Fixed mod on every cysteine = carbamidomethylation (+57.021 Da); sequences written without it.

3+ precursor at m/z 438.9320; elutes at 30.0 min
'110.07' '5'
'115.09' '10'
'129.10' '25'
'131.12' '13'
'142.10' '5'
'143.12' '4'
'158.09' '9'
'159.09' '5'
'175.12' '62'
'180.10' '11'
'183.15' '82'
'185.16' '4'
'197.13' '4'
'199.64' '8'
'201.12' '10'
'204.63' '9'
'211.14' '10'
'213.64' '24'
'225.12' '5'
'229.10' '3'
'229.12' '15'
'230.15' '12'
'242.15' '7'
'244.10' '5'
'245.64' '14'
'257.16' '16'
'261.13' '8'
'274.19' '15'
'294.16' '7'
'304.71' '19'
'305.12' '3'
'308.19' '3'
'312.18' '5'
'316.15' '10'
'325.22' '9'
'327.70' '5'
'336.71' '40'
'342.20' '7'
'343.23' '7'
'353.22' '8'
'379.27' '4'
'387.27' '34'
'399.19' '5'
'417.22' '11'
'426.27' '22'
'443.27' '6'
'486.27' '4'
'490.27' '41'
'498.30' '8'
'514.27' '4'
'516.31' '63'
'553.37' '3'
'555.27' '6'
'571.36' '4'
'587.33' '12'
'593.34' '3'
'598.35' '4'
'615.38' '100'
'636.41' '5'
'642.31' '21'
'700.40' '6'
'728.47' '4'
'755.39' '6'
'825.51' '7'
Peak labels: y_1 +R at 175.12, y_2 +V at 274.19, y_3 +I at 387.27, y_4 +E at 516.31, y_5 +V at 615.38, y_5^2 at 308.19, y_6 +I at 728.47, y_7 +P at 825.51, b_2 +TK at 230.15, b_3 +L at 343.23, b_4 +M[+15.9949] at 490.27, b_4^2 at 245.64, b_5 +P at 587.33, b_5^2 at 294.16, b_6 +I at 700.40, y_1-17 at 158.09, y_2-17 at 257.16, y_4-18 at 498.30, y_5-17 at 598.35, b_3-18 at 325.22, b_4-64 at 426.27, b_6-64 at 636.41, PI-28 internal at 183.15, VE-28 internal at 201.12, PI internal at 211.14, VE internal at 229.12, LM[+15.9949] internal at 261.13, IVE internal at 342.20, KLM[+15.9949]P internal at 486.27
Peptide: TKLM[+15.9949]PIVEIVR (0.99)
Formula: C59H107N15O16S
Calculated monoisotopic mass: 1313.7741 Da
Mass error: +0.1 ppm
Matched intensity: 66%
Bonds covered: 9 of 10
Stretches of unproven order: T1-K2

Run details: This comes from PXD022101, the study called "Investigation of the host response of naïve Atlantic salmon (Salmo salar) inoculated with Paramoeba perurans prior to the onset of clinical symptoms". The sample material stems from Salmo salar. Experimental condition: material: blood serum. The protein sample was treated with trypsin for digestion. Fragmentation was carried out by HCD, with Q Exactive as the instrument.